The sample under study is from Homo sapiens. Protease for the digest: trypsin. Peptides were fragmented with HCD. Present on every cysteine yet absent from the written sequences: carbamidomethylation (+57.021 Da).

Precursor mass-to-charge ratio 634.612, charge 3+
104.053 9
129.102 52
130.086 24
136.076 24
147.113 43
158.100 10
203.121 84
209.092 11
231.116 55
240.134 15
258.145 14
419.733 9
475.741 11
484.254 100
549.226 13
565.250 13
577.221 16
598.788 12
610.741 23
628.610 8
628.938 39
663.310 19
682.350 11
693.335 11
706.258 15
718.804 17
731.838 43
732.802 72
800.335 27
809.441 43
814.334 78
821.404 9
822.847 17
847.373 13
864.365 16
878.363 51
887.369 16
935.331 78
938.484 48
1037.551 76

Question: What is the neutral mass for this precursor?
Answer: From (m/z − 1.00728) × 3 we get 1900.814 Da.

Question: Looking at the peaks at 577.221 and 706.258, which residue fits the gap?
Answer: The gap is 129.037, which matches glutamate (E), residue mass 129.043.

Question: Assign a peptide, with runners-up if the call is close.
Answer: (-17.03)-QPACHENDERPFYQK
Confidence in the match: 99%

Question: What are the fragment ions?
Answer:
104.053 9 none
129.102 52 y1-H2O
130.086 24 y1-NH3
136.076 24 imm. Y
147.113 43 y1
158.100 10 none
203.121 84 none
209.092 11 b2
231.116 55 none
240.134 15 none
258.145 14 y2-NH3
419.733 9 y6++
475.741 11 y7-NH3++
484.254 100 y7++
549.226 13 a5
565.250 13 y13+++
577.221 16 b5
598.788 12 y9++
610.741 23 b10++
628.610 8 p-H2O+++
628.938 39 p-NH3+++
663.310 19 y10++
682.350 11 y5
693.335 11 none
706.258 15 b6
718.804 17 none
731.838 43 y11++
732.802 72 b12++
800.335 27 none
809.441 43 none
814.334 78 b13++
821.404 9 none
822.847 17 none
847.373 13 y13++
864.365 16 none
878.363 51 b14++
887.369 16 none
935.331 78 b8
938.484 48 none
1037.551 76 none